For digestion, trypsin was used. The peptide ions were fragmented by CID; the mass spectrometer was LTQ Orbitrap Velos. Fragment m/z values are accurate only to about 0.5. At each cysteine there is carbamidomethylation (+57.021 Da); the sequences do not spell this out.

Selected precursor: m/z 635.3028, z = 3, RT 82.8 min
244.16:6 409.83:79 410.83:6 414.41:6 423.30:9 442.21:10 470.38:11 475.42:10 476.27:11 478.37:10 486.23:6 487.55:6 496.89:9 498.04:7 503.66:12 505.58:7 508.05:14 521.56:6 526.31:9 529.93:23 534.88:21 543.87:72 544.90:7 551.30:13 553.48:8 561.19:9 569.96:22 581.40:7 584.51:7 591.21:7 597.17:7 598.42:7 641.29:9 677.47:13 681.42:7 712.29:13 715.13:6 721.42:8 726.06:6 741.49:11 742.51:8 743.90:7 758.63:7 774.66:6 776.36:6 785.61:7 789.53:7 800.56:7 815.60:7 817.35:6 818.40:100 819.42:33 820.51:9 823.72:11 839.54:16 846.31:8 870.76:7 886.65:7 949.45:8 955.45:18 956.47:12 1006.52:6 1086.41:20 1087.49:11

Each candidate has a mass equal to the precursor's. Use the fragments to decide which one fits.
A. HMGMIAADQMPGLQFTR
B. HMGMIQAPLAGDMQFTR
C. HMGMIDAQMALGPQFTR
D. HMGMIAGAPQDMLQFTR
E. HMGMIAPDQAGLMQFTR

A (HMGMIAADQMPGLQFTR). Ion types: b and y; matched: 19 for A, 7 for B, 12 for C, 9 for D and 9 for E.

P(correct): 0.99
Assignments:
- 423.30: y3
- 551.30: y4
- 721.42: y6
- 818.40: y7
- 409.83: y7^2
- 949.45: y8
- 475.42: y8^2
- 641.29: b6
- 712.29: b7
- 955.45: b9
- 478.37: b9^2
- 1086.41: b10
- 543.87: b10^2
- 677.47: b13^2
- 741.49: b14^2
- 534.88: b10-18^2
- 819.42: y7+i
- 956.47: b9+i
- 1087.49: b10+i